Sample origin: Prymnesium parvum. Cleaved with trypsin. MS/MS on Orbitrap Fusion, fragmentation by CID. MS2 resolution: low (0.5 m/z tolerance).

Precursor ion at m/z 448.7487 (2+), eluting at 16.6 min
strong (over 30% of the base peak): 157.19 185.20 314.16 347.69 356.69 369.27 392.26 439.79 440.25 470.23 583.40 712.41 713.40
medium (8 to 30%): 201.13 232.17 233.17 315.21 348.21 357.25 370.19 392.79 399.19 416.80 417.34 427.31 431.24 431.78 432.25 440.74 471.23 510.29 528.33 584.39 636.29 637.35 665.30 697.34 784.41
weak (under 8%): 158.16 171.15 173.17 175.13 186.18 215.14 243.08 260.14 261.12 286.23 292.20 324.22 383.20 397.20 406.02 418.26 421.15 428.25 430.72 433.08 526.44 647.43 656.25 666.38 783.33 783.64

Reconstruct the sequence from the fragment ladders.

With m/z 448.7487 and charge 2+, the precursor has a neutral mass of 895.483 Da.

y series, read from the C-terminus, beginning at water plus a proton (19.018):
y1 175.13: +156.11 = R
y2 232.17: +57.04 = G
y3 369.27: +137.10 = H
y4 470.23: +100.96 = T
y5 583.40: +113.17 = L/I
y6 712.41: +129.01 = E
Subtracting the last y ion from MH+: 184.08 = possibly A + L/I, or P + S (order not shown)

The b ions, taken from the N-terminus, build up from a proton (1.007):
b2 185.20: +184.19 = possibly A + L/I, or P + S (order not shown)
b3 314.16: +128.96 = E
b4 427.31: +113.15 = L/I
b5 528.33: +101.02 = T
b6 665.30: +136.97 = H
From the final b ion to the full peptide (MH+, water subtracted): 213.18 = possibly G + R, or N + V (order not shown)

What the steps support is [184.19]ELTHGR; they leave the rest open. L is written for L/I.

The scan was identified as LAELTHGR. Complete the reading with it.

The gap of 184.19 is LA, calculated 184.121.
The whole peptide comes to 895.488 Da, against 895.483 measured.

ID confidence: very high, 99%
Assignments:
| m/z | ion |
|---|---|
| 470.23 | y4 |
| 712.41 | y6 |
| 439.79 | precursor-H2O++ |
| 185.20 | b2 |
| 356.69 | y6++ |
| 369.27 | y3 |
| 314.16 | b3 |
| 583.40 | y5 |
| 392.26 | y7++ |
| 713.40 | y6 isotope |
| 157.19 | a2 |
| 232.17 | y2 |
| 471.23 | y4 isotope |
| 584.39 | y5 isotope |
| 427.31 | b4 |
| 370.19 | y3 isotope |
| 665.30 | b6 |
| 510.29 | b5-H2O |
| 528.33 | b5 |
| 175.13 | y1 |
| 215.14 | y2-NH3 |
| 428.25 | b4 isotope |
| 647.43 | b6-H2O |
| 286.23 | a3 |
| 292.20 | y5++ |
| 666.38 | b6 isotope |